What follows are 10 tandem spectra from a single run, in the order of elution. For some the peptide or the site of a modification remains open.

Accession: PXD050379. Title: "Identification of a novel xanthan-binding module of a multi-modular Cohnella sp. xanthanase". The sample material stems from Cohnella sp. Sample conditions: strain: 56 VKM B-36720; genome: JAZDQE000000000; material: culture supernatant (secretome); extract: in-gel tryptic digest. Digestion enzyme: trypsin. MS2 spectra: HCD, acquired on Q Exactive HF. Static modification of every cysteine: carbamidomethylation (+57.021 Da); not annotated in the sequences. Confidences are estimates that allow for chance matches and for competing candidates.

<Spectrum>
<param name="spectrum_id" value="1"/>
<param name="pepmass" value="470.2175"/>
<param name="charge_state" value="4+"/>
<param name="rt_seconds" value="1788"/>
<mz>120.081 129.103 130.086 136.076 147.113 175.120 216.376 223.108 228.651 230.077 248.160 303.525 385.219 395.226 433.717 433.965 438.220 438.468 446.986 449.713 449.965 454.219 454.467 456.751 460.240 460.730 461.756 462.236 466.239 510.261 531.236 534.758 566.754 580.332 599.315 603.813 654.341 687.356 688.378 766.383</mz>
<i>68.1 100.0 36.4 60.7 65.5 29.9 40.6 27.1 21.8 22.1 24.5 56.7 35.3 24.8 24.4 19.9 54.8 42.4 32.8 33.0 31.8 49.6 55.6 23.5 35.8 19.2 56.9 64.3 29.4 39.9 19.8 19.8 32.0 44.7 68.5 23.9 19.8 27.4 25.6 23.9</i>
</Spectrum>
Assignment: IRDVDM(ox)AKEM(diox)MDFTK
Probability: 0.50
Next best: IRDVDM(ox)AKEMM(diox)DFTK (prob. 0.35)
The site of the modification is ambiguous.
From protein: Flagellin (KB449_35815, A0ABT6TU15)
Peak assignments, assuming the first:
- 120.081: immonium F
- 129.103: y1-H2O+
- 130.086: y1-NH3+
- 147.113: y1+
- 248.160: y2+
- 385.219: b3+
- 395.226: y3+
- 454.219: prec-CH4SO++++
- 454.467: prec-CH4SO++++ isotope
- 510.261: y4+
- 531.236: y8++
- 566.754: y9++
- 599.315: b5+

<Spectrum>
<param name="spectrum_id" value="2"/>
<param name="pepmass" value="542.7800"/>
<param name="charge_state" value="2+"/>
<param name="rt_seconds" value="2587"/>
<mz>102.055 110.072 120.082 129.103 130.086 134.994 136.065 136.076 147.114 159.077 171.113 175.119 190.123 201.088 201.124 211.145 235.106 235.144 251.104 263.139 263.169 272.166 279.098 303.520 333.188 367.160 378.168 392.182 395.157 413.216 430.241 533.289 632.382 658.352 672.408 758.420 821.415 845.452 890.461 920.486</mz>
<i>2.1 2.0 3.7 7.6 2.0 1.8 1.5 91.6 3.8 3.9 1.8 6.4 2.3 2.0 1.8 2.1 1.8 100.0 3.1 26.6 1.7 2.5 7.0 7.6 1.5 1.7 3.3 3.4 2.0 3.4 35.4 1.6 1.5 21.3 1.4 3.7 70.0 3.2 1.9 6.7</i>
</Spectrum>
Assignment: YVYDLPTGR picked at isotope +1
Probability: 0.99
Chemical formula: C50H74N12O15
Calculated monoisotopic mass: 1082.5397 Da
Intensity explained: 86%
From protein: RHS repeat-associated core domain-containing protein (KB449_32005, A0ABT6TRX3)
Order not shown by the fragments: T7-G8
Peak assignments:
- 136.076: immonium Y
- 159.077: TG internal
- 175.119: y1+
- 211.145: LP internal
- 235.144: a2+
- 251.104: YD-CO internal
- 263.139: b2+
- 272.166: y5++
- 279.098: YD internal
- 333.188: y3+
- 378.168: VYD internal
- 392.182: YDL internal
- 413.216: y4-NH3+
- 430.241: y4+
- 658.352: y6+
- 821.415: y7+
- 920.486: y8+

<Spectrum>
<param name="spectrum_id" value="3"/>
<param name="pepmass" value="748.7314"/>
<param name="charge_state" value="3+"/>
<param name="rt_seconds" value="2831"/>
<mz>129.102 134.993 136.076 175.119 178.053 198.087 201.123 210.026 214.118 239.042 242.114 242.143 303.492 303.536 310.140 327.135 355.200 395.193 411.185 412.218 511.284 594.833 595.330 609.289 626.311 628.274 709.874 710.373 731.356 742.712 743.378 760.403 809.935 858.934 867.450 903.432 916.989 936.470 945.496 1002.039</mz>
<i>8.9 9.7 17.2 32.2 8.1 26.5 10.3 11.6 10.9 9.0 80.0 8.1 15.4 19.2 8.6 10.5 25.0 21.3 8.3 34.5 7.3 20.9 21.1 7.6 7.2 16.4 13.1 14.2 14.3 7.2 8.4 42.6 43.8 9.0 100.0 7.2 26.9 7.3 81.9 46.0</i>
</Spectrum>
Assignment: (+26)-TNLGVDVTTEPLPHANRLDR
Probability: 0.30
Peak assignments:
- 175.119: y1+
- 201.123: VT internal
- 214.118: a2+
- 242.114: b2+
- 355.200: b3+
- 395.193: b4-NH3+
- 412.218: b4+
- 511.284: b5+
- 594.833: y10++
- 595.330: y10++ isotope
- 609.289: b6-NH3+
- 626.311: b6+
- 709.874: y12++
- 710.373: y12++ isotope
- 760.403: y13++
- 809.935: y14++
- 858.934: y15-NH3++
- 867.450: y15++
- 916.989: y16++
- 945.496: y17++
- 1002.039: y18++

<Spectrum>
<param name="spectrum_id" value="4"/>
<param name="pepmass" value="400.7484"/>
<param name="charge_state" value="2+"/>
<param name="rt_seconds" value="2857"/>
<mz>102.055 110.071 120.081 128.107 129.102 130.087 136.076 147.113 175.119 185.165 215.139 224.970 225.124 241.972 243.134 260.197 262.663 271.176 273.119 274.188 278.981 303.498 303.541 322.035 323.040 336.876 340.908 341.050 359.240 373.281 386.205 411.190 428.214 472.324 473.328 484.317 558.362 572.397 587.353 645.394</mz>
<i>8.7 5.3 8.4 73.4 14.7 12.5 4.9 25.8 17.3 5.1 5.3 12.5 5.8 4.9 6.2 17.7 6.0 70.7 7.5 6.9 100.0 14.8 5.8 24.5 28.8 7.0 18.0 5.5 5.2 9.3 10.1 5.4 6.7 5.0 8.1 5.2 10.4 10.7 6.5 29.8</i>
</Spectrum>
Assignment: (ac)-LSNALIK
Probability: 0.85
Chemical formula: C36H65N9O11
Calculated monoisotopic mass: 799.4804 Da
Intensity explained: 38%
Order not shown by the fragments: N3-A4
Peak assignments:
- 128.107: a1+
- 129.102: y1-H2O+
- 130.087: y1-NH3+
- 147.113: y1+
- 215.139: a2+
- 225.124: b2-H2O+
- 243.134: b2+
- 260.197: y2+
- 273.119: SNA internal
- 373.281: y3+
- 386.205: SNAL internal
- 411.190: b4-NH3+
- 428.214: b4+
- 558.362: y5+
- 645.394: y6+

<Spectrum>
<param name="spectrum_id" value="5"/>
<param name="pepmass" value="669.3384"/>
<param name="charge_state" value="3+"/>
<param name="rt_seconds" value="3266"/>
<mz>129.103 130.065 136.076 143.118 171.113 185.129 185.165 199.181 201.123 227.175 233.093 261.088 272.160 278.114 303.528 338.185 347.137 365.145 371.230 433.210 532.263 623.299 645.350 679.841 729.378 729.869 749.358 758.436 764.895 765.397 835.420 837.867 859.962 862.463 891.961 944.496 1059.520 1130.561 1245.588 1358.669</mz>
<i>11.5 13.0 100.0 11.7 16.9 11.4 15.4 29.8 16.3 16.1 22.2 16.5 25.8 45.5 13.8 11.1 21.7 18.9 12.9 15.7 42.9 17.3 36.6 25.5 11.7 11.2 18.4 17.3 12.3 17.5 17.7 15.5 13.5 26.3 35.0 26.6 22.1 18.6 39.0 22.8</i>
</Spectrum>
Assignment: YNSLAVIDADGE(me)VLGHYR
Probability: 0.60
Peak assignments:
- 136.076: immonium Y
- 143.118: AV-CO internal
- 171.113: AV internal
- 185.129: LA internal
- 201.123: SL internal
- 261.088: b2-NH3+
- 272.160: SLA internal
- 278.114: b2+
- 338.185: y2+
- 347.137: b3-H2O+
- 365.145: b3+
- 371.230: SLAV internal
- 532.263: y4+
- 623.299: y11++
- 645.350: y5+
- 679.841: y12++
- 729.378: y13++
- 764.895: y14++
- 765.397: y14++ isotope
- 944.496: y8+
- 1059.520: y9+
- 1130.561: y10+
- 1245.588: y11+
- 1358.669: y12+

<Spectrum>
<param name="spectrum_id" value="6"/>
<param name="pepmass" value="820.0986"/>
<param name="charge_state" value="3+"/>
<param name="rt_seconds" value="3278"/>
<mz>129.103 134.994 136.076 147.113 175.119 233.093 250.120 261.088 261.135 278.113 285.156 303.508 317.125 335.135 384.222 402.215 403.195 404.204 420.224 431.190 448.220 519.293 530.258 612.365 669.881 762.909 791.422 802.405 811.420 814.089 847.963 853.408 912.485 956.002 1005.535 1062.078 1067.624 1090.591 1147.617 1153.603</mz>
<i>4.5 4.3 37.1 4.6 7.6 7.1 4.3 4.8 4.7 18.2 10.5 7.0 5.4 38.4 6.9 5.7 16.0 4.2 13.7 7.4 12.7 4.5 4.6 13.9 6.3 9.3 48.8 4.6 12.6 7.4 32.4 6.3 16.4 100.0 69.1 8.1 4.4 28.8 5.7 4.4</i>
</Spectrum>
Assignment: YNGLVSQ(deam)IGGEDRPGVGLGLGLER picked at isotope +1
Probability: 0.90
Chemical formula: C106H173N31O36
Calculated monoisotopic mass: 2456.2660 Da
Intensity explained: 85%
From protein: Histidine--tRNA ligase (hisS, A0ABT6TGG7)
Order not shown by the fragments: G10-E11, P14-E23
Peak assignments:
- 136.076: immonium Y
- 175.119: y1+
- 250.120: a2+
- 261.088: b2-NH3+
- 278.113: b2+
- 285.156: NGL internal
- 317.125: b3-H2O+
- 335.135: b3+
- 384.222: NGLV internal
- 420.224: a4+
- 431.190: b4-NH3+
- 448.220: b4+
- 530.258: b5-NH3+
- 612.365: y12++
- 669.881: y13++
- 762.909: y15++
- 791.422: y16++
- 814.089: prec-NH3+++
- 847.963: y17++
- 912.485: y18++
- 956.002: y19++
- 1005.535: y20++
- 1062.078: y21++
- 1067.624: y11+
- 1090.591: y22++
- 1147.617: y23++

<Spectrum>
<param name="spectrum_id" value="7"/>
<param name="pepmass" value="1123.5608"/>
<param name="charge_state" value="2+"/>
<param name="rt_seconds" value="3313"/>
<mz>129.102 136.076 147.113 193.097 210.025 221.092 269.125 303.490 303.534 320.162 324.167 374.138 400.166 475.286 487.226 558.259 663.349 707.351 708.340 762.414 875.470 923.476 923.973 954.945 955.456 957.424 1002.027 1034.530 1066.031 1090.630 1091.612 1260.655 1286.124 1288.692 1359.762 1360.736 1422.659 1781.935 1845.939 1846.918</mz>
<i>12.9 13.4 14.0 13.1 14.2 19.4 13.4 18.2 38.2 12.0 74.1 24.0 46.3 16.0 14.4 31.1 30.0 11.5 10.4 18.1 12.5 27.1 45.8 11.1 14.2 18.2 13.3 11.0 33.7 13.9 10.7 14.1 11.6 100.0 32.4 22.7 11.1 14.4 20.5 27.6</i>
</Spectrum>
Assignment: GGPGMPEM(ox)LAPTSQIVGMGLGTK picked at isotope +1
Probability: 0.90
Chemical formula: C95H161N25O31S3
Calculated monoisotopic mass: 2244.0952 Da
Intensity explained: 51%
Order not shown by the fragments: P3-G4, P6-A10, P11-I15, G17-M18, G19-T22
Peak assignments:
- 129.102: y1-H2O+
- 147.113: y1+
- 269.125: b4+
- 374.138: PEM(ox) internal
- 400.166: b5+
- 475.286: y5+
- 558.259: PEM(ox)LA internal
- 663.349: y7+
- 762.414: y8+
- 923.476: y18++
- 923.973: y18++ isotope
- 957.424: b10+
- 1066.031: y21++
- 1288.692: y13+
- 1781.935: y18-CH4SO+
- 1845.939: y18+

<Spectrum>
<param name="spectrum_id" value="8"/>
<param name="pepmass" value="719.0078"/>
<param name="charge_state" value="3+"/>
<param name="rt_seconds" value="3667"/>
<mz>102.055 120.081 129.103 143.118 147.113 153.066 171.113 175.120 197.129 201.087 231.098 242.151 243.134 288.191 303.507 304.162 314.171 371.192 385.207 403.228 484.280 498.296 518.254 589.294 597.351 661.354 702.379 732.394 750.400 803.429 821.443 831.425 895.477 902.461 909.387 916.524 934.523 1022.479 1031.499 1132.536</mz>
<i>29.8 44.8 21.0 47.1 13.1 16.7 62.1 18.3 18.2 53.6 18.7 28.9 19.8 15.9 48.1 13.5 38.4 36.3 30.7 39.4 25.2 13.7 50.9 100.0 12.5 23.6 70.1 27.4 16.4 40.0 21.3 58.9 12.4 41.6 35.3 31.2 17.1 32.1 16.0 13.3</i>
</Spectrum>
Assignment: FDFSHFGAITEAELADVER picked at isotope +1
Probability: 0.99
Chemical formula: C97H140N24O32
Calculated monoisotopic mass: 2153.0065 Da
Intensity explained: 59%
From protein: Alanine--tRNA ligase (alaS, A0ABT6TIS6)
Order not shown by the fragments: F1-A8
Peak assignments:
- 102.055: immonium E
- 120.081: immonium F
- 175.120: y1+
- 201.087: EA internal
- 231.098: TE internal
- 242.151: GAI internal
- 243.134: EL internal
- 304.162: y2+
- 314.171: AEL internal
- 385.207: AELA internal
- 403.228: y3+
- 518.254: y4+
- 589.294: y5+
- 702.379: y6+
- 831.425: y7+
- 902.461: y8+
- 909.387: b8+
- 1022.479: b9+
- 1031.499: y9+
- 1132.536: y10+

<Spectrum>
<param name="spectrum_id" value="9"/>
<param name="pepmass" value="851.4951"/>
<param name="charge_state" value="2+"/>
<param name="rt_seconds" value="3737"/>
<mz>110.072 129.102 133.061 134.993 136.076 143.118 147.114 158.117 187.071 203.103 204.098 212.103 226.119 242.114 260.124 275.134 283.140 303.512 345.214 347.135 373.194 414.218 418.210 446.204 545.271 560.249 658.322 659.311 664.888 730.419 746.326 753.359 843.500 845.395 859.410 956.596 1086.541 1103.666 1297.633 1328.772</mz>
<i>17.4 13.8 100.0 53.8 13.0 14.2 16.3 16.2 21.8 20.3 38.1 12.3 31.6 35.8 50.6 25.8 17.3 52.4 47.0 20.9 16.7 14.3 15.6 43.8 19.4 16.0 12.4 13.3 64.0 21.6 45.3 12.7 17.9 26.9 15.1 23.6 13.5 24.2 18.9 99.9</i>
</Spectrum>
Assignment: TTGIPQFLINGGLLTR picked at isotope +1
Probability: 0.90
Chemical formula: C77H129N21O22
Calculated monoisotopic mass: 1699.9621 Da
Intensity explained: 31%
From protein: DUF4832 domain-containing protein (KB449_01375, A0ABT6TB87)
Order not shown by the fragments: P5-Q6, N10-R16
Peak assignments:
- 203.103: b2+
- 242.114: b3-H2O+
- 260.124: b3+
- 664.888: y12++
- 730.419: y7+
- 843.500: y8+
- 956.596: y9+
- 1103.666: y10+
- 1328.772: y12+

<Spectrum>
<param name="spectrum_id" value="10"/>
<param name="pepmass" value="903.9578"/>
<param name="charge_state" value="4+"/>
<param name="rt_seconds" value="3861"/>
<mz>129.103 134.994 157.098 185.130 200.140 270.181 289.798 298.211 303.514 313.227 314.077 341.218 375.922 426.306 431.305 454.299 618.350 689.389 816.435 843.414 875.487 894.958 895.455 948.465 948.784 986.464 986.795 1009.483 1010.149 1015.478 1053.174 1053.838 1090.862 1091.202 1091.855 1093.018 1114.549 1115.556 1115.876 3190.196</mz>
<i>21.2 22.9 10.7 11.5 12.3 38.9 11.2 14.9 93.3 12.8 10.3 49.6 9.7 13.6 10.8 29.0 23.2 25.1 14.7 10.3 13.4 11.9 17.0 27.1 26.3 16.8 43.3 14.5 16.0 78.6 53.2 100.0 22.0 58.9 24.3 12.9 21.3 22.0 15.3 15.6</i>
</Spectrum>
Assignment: GVLALLSDSTNAERPGFTPSESN(deam)IGKEFEEIFR picked at isotope +1
Probability: 0.70
Next best: GVLALLSDSTNAERPGFTPSESNIGKEFEEIFR picked at isotope +2 (prob. 0.20)
Either deamidation, or the instrument picked a heavier isotope.
From protein: Ribonuclease J (rnj, A0ABT6TJX5)
Peak assignments, assuming the first:
- 129.103: a2+
- 157.098: b2+
- 270.181: b3+
- 298.211: LAL internal
- 341.218: b4+
- 426.306: a5+
- 454.299: b5+
- 843.414: y14++
- 948.465: y25+++
- 986.795: y26+++
- 1091.202: y29+++
- 1093.018: y19++
- 1115.556: b22++